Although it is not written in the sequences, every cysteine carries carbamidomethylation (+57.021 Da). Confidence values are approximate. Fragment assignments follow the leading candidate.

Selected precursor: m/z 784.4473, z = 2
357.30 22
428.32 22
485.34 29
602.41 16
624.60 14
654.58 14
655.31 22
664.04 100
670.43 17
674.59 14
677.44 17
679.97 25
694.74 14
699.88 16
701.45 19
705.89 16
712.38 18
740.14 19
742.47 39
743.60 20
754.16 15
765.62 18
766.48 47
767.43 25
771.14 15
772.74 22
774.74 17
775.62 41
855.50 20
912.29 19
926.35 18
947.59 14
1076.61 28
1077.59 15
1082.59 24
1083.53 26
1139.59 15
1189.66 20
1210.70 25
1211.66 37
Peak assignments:
664.04  y(11)²⁺
775.62  precursor-H2O²⁺
1076.61  y(9)
1189.66  y(10)
602.41  y(5)-NH3
1077.59  y(9) isotope
947.59  y(8)
Likeliest peptide: LQHLEEQALFVLK [0.90]
Chemical formula: C73H118N18O20
Precursor mass error: +2.0 ppm
Share of listed intensity explained: 25%
Bond coverage: 4 of 12
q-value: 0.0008
Protein's organism: Ceratopteris richardii
Observed mass: 1566.880 Da
Residues whose order the peaks leave open: L1-Q2, E6-K13

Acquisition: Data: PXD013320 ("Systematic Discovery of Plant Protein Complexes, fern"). Sampled organism(s): Ceratopteris richardii. Sample details: run type: fraction series; material: frond extract; extract: native extract, size exclusion chromatography. Proteins were digested with trypsin. Instrument of acquisition: Orbitrap Fusion. Fragment masses are of low resolution, good to about 0.5 m/z.